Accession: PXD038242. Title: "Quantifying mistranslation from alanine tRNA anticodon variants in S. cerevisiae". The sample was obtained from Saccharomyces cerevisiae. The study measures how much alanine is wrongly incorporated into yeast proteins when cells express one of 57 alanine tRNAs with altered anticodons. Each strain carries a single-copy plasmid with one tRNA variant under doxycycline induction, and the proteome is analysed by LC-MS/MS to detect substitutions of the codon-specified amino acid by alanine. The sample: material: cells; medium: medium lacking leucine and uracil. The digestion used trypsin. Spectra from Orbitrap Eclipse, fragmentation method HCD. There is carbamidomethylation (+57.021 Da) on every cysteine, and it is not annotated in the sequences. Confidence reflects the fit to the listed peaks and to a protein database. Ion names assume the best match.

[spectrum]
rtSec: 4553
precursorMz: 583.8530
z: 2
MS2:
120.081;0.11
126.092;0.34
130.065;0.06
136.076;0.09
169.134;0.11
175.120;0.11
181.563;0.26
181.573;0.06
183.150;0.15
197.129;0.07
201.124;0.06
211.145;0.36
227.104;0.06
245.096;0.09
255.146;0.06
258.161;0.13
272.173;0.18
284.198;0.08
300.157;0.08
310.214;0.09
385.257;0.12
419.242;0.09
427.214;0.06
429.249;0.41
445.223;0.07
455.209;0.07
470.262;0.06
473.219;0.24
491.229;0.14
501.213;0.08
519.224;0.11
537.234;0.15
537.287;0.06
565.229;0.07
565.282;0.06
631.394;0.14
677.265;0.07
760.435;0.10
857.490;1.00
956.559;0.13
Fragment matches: 175.120 [y1], 419.242 [y3], 631.394 [y5], 760.435 [y6], 857.490 [y7], 429.249 [y7++], 956.559 [y8], 211.145 [b2], 310.214 [b3], 183.150 [a2], 169.134 [int(PV-CO)], 197.129 [int(PV)], 227.104 [int(PE)], 120.081 [F immonium]
Candidate peptides:
1) LPVPEIVPFR [probable]
2) LPVPEIVFPR [outside chance]
Modified residues: none | Chemical formula: C57H91N13O13 | Theoretical neutral mass: 1165.6859 Da | Mass error: +4.7 ppm | Intensity explained: 51% | Backbone bonds with an ion: 6 of 9 | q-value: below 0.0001 | Source protein: Serine/threonine-protein kinase MEC1 (MEC1, P38111) | Residues: 2254-2263 | Species: Saccharomyces cerevisiae | Neutral mass: 1165.691 Da | Residues whose order the peaks leave open: L1-P2, I6-V7, P8-F9